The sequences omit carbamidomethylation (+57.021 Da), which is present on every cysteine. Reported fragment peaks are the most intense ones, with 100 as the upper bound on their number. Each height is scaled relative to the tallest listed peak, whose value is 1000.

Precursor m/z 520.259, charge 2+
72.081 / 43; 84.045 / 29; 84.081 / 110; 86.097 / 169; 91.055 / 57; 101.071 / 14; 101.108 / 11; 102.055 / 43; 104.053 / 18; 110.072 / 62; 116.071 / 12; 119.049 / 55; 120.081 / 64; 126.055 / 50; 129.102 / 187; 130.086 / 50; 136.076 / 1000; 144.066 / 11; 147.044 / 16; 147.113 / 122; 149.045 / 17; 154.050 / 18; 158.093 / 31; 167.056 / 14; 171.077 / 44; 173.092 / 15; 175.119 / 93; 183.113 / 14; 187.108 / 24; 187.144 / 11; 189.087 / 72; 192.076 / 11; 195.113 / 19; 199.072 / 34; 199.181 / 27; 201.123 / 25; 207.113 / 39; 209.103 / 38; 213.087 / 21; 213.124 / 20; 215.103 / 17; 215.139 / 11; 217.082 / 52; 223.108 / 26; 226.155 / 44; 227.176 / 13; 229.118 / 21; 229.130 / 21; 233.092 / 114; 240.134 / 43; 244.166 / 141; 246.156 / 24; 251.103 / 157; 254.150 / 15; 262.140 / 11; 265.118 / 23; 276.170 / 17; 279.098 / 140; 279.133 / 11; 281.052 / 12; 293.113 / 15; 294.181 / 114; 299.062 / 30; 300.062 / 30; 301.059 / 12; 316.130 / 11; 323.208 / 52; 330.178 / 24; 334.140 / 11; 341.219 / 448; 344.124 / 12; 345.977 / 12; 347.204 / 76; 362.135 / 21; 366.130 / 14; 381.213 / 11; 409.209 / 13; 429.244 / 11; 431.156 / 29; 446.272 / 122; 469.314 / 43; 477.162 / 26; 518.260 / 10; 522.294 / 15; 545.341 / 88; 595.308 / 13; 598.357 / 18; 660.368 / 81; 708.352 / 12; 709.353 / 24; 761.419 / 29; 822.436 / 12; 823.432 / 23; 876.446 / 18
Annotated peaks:
y1 +R 175.119
y2 +A 246.156
y3 +T 347.204
y4 +V 446.272
y5 +V 545.341
y6 +D 660.368
y7 +Y 823.432
b2 +ES 217.082
y1-NH3 158.093
y2-NH3 229.130
y3-NH3 330.178
y4-NH3 429.244
b2-H2O 199.072
b3-H2O 362.135
b4-H2O 477.162
a1 102.055
a2 189.087
SYD internal 366.130
immonium V 72.081
immonium E-H2O 84.045
immonium Y 136.076
Proposed sequence: ESYDVVTAR 90%
PTMs: none | Molecular formula: C44H70N12O17 | Matched intensity: 38% | Backbone bonds with an ion: 7 of 8 | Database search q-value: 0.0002 | From protein: Ribosomal RNA small subunit methyltransferase G (rsmG, P64239) | Protein's organism: Staphylococcus aureus | Precursor neutral mass: 1038.503 Da | Order not shown by the fragments: E1-S2

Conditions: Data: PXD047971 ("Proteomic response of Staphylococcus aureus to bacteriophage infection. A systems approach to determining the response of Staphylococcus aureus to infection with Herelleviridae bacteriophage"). Taxonomy: Staphylococcus aureus. Experimental condition: strain: SA191REV (sequence type 239); material: cells; medium: LB. The enzyme used for digestion was trypsin. Acquisition was done on Q Exactive HF.